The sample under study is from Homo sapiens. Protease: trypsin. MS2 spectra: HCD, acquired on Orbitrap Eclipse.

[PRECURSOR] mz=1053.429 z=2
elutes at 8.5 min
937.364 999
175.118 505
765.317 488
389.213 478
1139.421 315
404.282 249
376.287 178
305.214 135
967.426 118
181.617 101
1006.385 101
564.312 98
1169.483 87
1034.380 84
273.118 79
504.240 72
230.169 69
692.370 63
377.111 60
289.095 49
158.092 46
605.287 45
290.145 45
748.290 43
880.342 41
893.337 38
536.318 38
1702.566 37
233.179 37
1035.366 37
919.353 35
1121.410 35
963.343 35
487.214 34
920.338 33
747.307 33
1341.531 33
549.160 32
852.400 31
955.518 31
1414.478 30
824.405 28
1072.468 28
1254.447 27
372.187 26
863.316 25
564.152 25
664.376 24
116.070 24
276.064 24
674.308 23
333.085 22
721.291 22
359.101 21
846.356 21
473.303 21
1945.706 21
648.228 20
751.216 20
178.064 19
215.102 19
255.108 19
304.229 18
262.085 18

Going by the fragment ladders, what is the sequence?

At charge 2+, a precursor m/z of 1053.429 gives a neutral mass of 2104.843 Da.

The y series is read from the C-terminus and starts from water plus a proton (19.018):
y1 175.118: +156.100 = R
y2 290.145: +115.027 = D
y3 389.213: +99.068 = V
y4 504.240: +115.027 = D
y5 605.287: +101.047 = T
y6 765.317: +160.030 = C(+57.02)
y7 880.342: +115.025 = D
y8 937.364: +57.022 = G
y10 1139.421: +202.057 = tentatively D + S, order unknown
y11 1254.447: +115.026 = D
y12 1414.478: +160.031 = C(+57.02)
y14 1702.566: +288.088 = tentatively C(+57.02) + Q, order unknown
From the final y ion to the whole peptide (MH+): 403.28 = V with the terminal +304.21

The b ions, taken from the N-terminus, build up from a proton (1.007):
b1 404.282: +403.275 = V with the terminal +304.21
b2 564.312: +160.030 = C(+57.02)
b3 692.370: +128.058 = Q
b4 852.400: +160.030 = C(+57.02)
b5 967.426: +115.026 = D
b7 1169.483: +202.057 = tentatively D + S, order unknown
b9 1341.531: +172.048 = tentatively D + G, order unknown

Result: [TMTpro]-VC[Carbamidomethyl]QC[Carbamidomethyl]D[202.057 Da]GDC[Carbamidomethyl]TDVDR, incomplete where a mass is shown.

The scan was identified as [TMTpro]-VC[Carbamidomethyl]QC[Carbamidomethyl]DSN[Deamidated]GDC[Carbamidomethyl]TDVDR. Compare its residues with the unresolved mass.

Gap 202.057 -> SN[Deamidated] (202.059)
Peptide mass: 2104.842 Da (calculated).

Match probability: 0.99
Fragment ions: 158.092 -> y1-NH3; 175.118 -> y1; 215.102 -> int. DV; 262.085 -> int. C[Carbamidomethyl]T; 273.118 -> y2-NH3; 276.064 -> int. C[Carbamidomethyl]D; 289.095 -> int. C[Carbamidomethyl]Q; 290.145 -> y2; 305.214 -> whole tag; 333.085 -> int. GDC[Carbamidomethyl]; 359.101 -> int. DC[Carbamidomethyl]T-H2O; 372.187 -> y3-NH3; 376.287 -> a1; 377.111 -> int. DC[Carbamidomethyl]T; 389.213 -> y3; 404.282 -> b1; 487.214 -> y4-NH3; 504.240 -> y4; 536.318 -> a2; 564.152 -> int. C[Carbamidomethyl]QC[Carbamidomethyl]D; 564.312 -> b2; 605.287 -> y5; 664.376 -> a3; 692.370 -> b3; 747.307 -> y6-H2O; 748.290 -> y6-NH3; 765.317 -> y6; 824.405 -> a4; 852.400 -> b4; 863.316 -> y7-NH3; 880.342 -> y7; 919.353 -> y8-H2O; 920.338 -> y8-NH3; 937.364 -> y8; 967.426 -> b5; 1034.380 -> y9-H2O; 1035.366 -> y9-NH3; 1121.410 -> y10-H2O; 1139.421 -> y10; 1169.483 -> b7; 1254.447 -> y11; 1341.531 -> b9; 1414.478 -> y12; 1702.566 -> y14